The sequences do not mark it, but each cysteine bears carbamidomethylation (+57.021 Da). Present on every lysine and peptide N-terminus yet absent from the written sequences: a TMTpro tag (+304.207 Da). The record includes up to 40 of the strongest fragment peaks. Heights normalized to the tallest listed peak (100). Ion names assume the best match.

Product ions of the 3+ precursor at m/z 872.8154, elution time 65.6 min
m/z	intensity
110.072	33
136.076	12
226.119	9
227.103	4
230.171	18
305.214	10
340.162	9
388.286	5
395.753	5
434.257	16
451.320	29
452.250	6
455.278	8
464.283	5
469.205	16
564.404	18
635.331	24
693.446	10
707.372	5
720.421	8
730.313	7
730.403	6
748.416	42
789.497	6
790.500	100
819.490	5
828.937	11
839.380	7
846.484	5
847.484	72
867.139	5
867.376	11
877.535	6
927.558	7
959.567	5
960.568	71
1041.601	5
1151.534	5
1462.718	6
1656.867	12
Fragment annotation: 451.32 y1 +K | 564.40 y2 +L | 693.45 y3 +E | 790.50 y4 +P | 395.75 y4++ | 927.56 y5 +H | 464.28 y5++ | 1041.60 y6 +N | 1656.87 y11 | 828.94 y11++ | 434.26 b1 +E | 635.33 b4 +GGS | 748.42 b5 +I | 847.48 b6 +V | 960.57 b7 +L | 455.28 y5-H2O++ | 707.37 y9-H2O++ | 730.40 b5-H2O | 720.42 a5 | 819.49 a6 | 867.14 precursor-NH3+++ | 226.12 internal-PQ | 227.10 internal-PE | 340.16 internal-PQN | 469.21 internal-PQNE | 730.31 internal-PQNEFN | 110.07 imm H | 305.21 tag ion
Sequence: EGGSIVLPQNEFNHPELK
Estimated probability: 99%
Alternative assignments: none found
Modifications: only the fixed ones | Calculated monoisotopic mass: 2615.4204 Da | Error: +1.5 ppm | Share of listed intensity explained: 86% | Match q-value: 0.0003 | Precursor neutral mass: 2615.424 Da | Order not shown by the fragments: G2-S4, P8-F12

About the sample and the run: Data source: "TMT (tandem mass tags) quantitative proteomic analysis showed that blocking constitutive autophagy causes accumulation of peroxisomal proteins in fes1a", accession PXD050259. Sample species: Arabidopsis thaliana. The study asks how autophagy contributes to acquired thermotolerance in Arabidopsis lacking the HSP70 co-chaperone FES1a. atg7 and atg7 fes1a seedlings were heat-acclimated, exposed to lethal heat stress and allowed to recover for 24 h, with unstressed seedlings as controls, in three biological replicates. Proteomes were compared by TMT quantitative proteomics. The sample: material: seedlings; medium: MS solid medium. Protein digestion was performed with trypsin. Acquisition details: instrument Q Exactive HF, fragmentation HCD.